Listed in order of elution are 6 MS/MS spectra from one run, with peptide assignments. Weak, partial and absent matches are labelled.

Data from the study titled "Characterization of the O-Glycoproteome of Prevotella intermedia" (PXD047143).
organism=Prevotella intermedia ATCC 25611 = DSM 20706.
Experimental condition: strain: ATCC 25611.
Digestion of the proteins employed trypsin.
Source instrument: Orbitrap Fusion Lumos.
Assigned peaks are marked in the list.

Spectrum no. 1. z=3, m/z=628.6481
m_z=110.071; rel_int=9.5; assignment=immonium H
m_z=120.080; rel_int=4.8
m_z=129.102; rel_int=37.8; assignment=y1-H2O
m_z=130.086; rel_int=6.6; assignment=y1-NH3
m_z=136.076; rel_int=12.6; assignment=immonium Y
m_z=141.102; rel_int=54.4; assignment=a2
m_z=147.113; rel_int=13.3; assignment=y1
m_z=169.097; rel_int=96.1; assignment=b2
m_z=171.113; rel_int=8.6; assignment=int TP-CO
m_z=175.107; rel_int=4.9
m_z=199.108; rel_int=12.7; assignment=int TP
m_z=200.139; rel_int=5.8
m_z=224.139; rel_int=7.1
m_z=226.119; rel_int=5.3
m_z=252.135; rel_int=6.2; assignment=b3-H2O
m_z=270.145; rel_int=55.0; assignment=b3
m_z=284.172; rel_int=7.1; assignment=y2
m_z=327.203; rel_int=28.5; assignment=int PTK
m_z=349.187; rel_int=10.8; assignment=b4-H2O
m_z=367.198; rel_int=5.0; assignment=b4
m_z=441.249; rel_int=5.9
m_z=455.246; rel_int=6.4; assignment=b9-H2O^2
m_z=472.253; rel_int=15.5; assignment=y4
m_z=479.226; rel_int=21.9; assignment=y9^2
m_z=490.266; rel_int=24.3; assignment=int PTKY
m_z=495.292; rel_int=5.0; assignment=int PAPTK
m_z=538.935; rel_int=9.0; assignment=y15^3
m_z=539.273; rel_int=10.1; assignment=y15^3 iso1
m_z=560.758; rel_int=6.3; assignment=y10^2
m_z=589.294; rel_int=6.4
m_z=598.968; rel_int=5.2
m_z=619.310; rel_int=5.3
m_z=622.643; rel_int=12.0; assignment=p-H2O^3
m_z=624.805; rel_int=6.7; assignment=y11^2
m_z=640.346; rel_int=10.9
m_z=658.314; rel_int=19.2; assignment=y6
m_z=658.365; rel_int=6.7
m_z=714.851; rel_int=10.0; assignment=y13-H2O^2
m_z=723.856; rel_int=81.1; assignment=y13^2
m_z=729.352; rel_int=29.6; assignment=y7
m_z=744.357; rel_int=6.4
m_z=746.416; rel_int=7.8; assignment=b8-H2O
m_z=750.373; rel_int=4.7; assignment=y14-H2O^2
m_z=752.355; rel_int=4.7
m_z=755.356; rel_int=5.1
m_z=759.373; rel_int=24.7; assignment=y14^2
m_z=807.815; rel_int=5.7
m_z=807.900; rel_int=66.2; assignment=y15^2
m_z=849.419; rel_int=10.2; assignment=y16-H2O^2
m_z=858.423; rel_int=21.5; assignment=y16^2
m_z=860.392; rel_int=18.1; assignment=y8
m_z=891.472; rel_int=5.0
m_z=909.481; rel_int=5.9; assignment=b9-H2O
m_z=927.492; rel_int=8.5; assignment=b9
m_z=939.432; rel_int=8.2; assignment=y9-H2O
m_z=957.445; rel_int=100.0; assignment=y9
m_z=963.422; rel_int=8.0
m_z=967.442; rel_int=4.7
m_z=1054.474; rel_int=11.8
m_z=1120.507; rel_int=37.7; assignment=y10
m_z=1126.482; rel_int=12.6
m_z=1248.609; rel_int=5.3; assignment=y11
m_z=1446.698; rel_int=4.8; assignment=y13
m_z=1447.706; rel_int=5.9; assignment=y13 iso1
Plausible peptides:
1. [Delta:H(2)C(2)]-AATPAPTKYPMAGETSHK (0.85)
Monoisotopic mass: 1882.9247 Da | Intensity explained: 88% | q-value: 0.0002 | Measured neutral mass: 1882.922 Da | Residues the ladder does not order: A1-A2, P6-T7, G13-E14, T15-S16

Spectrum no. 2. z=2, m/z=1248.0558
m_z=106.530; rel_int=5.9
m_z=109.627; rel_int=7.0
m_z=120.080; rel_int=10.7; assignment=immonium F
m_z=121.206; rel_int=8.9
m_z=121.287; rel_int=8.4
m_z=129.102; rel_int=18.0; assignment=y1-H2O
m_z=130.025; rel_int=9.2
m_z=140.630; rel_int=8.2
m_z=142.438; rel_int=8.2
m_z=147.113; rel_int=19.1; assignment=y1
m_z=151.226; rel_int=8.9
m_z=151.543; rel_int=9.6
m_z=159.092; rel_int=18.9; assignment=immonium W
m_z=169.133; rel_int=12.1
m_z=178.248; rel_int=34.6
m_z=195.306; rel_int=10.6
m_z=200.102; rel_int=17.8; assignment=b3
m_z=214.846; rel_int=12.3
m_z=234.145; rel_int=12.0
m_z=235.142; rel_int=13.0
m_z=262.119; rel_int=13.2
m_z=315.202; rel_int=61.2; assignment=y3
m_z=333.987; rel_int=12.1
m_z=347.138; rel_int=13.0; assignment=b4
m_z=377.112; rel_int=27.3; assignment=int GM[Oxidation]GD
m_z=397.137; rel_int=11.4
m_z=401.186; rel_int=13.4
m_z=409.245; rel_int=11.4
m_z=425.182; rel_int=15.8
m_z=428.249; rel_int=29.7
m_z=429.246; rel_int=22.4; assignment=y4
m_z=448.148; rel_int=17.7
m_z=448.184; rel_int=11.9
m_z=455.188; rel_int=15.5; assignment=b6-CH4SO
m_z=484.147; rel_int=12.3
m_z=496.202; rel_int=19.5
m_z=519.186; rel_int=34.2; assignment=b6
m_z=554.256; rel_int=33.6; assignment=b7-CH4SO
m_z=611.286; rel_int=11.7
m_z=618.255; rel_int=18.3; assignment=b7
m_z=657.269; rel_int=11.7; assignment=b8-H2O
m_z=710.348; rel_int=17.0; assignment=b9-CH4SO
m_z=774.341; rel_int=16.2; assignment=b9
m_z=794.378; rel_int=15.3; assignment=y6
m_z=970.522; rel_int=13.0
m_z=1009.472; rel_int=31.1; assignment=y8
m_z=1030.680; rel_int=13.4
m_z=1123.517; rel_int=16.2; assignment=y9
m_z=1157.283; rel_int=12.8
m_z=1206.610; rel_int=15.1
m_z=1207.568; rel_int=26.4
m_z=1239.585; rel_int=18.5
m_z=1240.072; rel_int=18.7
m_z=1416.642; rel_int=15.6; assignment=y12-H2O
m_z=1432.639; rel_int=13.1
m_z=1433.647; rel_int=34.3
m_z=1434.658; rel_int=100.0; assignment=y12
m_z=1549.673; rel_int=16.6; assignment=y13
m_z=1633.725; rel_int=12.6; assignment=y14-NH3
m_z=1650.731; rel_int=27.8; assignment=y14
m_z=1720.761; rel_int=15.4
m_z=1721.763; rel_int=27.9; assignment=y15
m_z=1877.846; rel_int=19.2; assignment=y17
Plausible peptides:
1. AAGM[Oxidation]GDVGVATDPDVNSQFW[Dioxidation]NPAK (0.90)
Monoisotopic mass: 2494.1071 Da | Intensity explained: 55% | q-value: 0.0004 | Measured neutral mass: 2494.097 Da | Residues the ladder does not order: A1-G3, G5-D6, G8-V9, P13-V15, S17-Q18, F19-W20, P22-A23

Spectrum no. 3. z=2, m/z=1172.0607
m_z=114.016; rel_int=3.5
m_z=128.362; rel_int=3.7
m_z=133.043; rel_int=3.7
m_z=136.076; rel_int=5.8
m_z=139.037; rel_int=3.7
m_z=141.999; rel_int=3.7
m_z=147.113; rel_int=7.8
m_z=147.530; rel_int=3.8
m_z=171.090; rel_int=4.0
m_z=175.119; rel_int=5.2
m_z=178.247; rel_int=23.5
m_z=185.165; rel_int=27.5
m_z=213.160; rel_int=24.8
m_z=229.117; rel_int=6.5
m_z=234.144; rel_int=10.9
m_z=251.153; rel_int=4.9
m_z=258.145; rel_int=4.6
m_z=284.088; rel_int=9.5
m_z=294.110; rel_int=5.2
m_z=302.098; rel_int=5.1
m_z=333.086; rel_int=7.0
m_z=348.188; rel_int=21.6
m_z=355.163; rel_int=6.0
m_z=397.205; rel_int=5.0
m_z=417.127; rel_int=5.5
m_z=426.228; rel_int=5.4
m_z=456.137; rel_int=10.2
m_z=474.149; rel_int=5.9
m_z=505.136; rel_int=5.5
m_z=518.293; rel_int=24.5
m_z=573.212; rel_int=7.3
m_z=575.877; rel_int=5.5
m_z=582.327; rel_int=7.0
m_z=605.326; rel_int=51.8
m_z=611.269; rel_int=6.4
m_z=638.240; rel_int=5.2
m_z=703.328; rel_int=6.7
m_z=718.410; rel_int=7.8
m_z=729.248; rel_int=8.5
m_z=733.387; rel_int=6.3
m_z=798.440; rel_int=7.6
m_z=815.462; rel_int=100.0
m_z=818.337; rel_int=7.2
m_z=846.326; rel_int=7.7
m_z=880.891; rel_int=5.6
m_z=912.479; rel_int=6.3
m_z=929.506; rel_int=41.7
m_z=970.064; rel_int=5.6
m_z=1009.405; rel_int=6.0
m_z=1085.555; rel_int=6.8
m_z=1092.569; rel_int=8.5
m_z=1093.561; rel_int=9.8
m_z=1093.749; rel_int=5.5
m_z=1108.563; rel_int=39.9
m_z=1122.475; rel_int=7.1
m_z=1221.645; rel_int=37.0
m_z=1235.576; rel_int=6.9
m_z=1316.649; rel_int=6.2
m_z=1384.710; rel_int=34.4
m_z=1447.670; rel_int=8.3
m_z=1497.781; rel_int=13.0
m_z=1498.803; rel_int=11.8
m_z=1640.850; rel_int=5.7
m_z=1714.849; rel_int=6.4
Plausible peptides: no peptide assigned
Measured neutral mass: 2342.107 Da

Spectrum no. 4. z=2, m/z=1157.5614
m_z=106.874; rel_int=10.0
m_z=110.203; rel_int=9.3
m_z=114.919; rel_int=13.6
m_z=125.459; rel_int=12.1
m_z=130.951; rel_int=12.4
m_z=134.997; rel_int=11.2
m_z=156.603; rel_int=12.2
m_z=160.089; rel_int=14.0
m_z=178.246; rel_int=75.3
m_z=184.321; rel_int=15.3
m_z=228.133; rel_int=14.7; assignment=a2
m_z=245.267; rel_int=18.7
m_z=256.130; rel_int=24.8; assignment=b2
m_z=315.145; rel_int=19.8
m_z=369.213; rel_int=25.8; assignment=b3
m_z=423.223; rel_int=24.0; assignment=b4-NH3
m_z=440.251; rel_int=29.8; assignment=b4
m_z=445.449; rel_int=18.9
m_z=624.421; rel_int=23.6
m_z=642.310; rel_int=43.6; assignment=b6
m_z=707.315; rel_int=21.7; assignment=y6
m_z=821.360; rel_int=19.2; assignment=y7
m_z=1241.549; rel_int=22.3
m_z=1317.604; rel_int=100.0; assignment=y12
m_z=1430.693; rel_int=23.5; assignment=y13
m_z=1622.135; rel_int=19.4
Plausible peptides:
1. [Delta:H(2)C(2)]-QTLASDIEIPAWAANSQSEEK (0.40)
Measured neutral mass: 2313.108 Da

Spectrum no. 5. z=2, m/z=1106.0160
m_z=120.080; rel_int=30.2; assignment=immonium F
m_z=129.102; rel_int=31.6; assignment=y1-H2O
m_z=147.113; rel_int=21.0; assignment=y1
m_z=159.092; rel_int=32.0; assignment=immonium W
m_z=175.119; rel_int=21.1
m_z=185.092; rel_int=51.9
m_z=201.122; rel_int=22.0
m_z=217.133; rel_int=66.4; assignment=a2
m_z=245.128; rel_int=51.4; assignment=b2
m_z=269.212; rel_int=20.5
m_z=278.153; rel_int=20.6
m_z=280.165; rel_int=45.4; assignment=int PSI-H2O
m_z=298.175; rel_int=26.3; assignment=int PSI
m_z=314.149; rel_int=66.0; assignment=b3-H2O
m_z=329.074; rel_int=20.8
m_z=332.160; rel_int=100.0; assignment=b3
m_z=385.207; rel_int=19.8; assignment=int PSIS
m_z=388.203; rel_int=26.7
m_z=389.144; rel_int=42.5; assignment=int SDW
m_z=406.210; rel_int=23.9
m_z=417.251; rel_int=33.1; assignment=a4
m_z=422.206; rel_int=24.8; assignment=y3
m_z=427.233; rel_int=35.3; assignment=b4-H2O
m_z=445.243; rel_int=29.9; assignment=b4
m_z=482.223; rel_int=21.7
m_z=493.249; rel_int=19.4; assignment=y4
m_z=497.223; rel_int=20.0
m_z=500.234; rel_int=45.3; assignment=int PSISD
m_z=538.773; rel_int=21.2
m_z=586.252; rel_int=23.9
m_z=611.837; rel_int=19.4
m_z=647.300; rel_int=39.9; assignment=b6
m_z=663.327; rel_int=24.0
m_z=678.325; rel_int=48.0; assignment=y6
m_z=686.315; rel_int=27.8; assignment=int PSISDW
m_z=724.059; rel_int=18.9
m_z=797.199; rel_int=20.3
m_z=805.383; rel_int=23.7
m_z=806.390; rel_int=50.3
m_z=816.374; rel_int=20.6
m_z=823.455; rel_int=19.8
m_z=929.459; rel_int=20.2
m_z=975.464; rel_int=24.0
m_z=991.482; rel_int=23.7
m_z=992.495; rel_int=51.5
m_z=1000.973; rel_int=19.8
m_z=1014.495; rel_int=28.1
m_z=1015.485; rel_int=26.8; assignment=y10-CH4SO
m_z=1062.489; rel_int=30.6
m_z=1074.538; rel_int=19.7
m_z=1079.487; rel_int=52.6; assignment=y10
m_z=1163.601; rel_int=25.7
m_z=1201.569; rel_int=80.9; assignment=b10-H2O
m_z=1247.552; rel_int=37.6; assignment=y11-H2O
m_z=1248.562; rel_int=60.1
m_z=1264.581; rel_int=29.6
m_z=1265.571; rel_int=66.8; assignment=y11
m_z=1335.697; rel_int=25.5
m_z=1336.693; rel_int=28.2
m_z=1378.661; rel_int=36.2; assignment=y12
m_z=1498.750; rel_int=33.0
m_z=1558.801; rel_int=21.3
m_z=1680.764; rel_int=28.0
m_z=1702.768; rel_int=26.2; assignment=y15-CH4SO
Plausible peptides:
1. FPSISDWIWSN[Deamidated]QANAAQM[Oxidation]K (0.70)
2. FPSISDWIWSNQ[Deamidated]ANAAQM[Oxidation]K (0.20)
Measured neutral mass: 2210.017 Da

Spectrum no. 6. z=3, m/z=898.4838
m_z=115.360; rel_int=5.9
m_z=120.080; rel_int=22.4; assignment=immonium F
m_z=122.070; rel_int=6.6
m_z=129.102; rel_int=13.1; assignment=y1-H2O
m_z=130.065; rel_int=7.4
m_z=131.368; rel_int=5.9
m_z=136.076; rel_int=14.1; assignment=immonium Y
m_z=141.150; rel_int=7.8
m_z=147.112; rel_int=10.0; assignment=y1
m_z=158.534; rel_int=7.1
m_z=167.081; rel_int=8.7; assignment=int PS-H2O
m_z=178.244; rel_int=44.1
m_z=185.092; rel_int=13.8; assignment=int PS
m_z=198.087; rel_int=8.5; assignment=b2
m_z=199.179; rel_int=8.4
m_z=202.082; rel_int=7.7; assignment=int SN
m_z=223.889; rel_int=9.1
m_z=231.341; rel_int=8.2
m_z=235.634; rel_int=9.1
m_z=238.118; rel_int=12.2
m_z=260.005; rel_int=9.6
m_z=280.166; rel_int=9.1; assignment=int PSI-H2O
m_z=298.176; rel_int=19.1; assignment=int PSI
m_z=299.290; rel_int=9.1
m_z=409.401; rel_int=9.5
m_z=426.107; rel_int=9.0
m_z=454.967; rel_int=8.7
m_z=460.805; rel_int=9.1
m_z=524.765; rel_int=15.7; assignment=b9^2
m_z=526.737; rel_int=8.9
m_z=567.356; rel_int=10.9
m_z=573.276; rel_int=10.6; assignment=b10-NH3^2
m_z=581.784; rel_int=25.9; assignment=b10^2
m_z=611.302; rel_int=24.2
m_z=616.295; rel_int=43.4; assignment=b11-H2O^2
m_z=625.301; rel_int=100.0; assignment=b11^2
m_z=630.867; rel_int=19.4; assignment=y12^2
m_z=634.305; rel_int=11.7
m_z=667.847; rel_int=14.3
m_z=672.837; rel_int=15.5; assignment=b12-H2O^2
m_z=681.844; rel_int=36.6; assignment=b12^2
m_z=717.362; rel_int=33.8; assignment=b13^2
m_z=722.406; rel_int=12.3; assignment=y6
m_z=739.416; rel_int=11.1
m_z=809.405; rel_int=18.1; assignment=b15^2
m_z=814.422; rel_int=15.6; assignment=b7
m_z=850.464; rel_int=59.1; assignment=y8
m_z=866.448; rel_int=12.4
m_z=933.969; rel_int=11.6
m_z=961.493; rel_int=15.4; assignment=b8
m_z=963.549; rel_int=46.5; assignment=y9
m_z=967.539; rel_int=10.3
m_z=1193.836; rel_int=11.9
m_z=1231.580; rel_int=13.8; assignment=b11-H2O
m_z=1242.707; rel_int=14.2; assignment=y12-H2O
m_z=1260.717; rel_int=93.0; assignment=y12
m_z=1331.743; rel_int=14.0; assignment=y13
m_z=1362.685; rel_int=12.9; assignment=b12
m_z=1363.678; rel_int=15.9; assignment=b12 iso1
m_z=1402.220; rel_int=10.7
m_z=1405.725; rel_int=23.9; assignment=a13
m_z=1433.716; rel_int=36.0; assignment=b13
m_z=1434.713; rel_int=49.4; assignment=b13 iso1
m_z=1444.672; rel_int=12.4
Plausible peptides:
1. QS[Dehydrated]SRPYLFSNSLAPSIIGASLEVFK (0.40)
2. QSS[Dehydrated]RPYLFSNSLAPSIIGASLEVFK (0.40)
Measured neutral mass: 2692.430 Da